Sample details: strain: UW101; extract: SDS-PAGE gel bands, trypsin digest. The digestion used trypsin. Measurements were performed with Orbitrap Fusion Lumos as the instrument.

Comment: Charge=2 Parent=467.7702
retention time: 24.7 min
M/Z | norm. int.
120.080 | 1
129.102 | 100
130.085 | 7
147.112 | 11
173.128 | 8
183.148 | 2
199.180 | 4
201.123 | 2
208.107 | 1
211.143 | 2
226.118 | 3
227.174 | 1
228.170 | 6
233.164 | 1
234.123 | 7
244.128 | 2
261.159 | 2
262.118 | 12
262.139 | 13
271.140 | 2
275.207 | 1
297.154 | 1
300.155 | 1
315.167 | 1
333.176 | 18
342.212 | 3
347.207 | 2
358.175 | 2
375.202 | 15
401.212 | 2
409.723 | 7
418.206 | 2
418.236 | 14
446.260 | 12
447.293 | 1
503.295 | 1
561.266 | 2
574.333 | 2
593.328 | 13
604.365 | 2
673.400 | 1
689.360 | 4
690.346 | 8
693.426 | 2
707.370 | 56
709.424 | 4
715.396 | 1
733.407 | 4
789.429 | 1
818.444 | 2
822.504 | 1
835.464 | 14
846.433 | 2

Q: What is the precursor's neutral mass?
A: 933.526 Da, where the mass equals 2 times (m/z − 1.00728).

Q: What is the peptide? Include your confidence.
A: VKNFLADK
Estimated confidence: very strong, 99%

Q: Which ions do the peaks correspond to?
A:
129.102 → y(1)-H2O
707.370 → y(6)
333.176 → y(3)
375.202 → internal NFL
418.236 → y(7)²⁺
835.464 → y(7)
262.139 → y(2)
593.328 → y(5)
262.118 → internal NF
446.260 → y(4)
147.112 → y(1)
690.346 → y(6)-NH3
130.085 → y(1)-NH3
234.123 → internal NF-CO
409.723 → y(7)-NH3²⁺
228.170 → b(2)
689.360 → y(6)-H2O
342.212 → b(3)
261.159 → internal FL
211.143 → b(2)-NH3
244.128 → y(2)-H2O
818.444 → y(7)-NH3
503.295 → internal KNFL
233.164 → internal FL-CO
300.155 → internal LAD
120.080 → imm. F
315.167 → y(3)-H2O
673.400 → b(6)

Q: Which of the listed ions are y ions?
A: y1, y2, y3, y4, y5, y6 and y7.

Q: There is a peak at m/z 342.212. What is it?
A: For m/z 342.212, the assignment is b(3): the first 3 residues (VKN), charge 1+.

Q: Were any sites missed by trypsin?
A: 1 skipped, after K2.